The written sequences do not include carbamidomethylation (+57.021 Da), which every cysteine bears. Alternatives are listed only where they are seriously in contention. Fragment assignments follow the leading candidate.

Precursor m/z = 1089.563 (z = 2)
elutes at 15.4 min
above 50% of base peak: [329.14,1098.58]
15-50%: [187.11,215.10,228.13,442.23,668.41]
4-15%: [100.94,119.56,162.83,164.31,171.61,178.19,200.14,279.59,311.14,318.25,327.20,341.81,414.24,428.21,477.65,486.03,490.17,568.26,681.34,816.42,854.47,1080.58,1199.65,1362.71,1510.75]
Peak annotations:
- 187.11: a2
- 200.14: NI-CO internal
- 215.10: b2
- 228.13: NI internal
- 311.14: b3-H2O
- 327.20: VNI internal
- 329.14: b3
- 414.24: a4
- 442.23: b4
- 668.41: y6
- 681.34: PFGEHL internal
- 816.42: b7
- 854.47: y8
- 1080.58: precursor-H2O^2
- 1098.58: y10
- 1199.65: y11
- 1362.71: y12
Rank 1: DVNIVQFYTPFGEHLGTLK
Confidence: 0.90
Formula: C102H152N24O29
Calculated monoisotopic mass: 2177.1157 Da
Explained intensity: 80%
Bonds covered: 8 of 18
Neutral mass: 2177.111 Da
Residues the ladder does not order: D1-V2, V5-F7, P10-F11, G12-E13, H14-K19

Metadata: The proteins were cleaved with trypsin. Spectra were acquired on Orbitrap Fusion Lumos.